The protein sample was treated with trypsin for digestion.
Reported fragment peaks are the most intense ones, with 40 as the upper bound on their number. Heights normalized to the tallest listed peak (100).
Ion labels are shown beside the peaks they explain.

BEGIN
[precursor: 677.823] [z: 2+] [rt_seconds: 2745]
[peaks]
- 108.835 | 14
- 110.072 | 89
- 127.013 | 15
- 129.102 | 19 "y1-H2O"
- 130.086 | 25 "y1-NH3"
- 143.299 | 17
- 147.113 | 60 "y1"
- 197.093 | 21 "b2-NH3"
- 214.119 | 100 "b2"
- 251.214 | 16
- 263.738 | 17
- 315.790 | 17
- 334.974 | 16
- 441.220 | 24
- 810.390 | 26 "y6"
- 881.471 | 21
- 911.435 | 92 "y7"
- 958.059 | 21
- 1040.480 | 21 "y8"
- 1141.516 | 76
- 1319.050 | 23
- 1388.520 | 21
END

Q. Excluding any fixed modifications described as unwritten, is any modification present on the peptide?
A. None.

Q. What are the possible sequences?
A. VNTETEEYLEK [confident]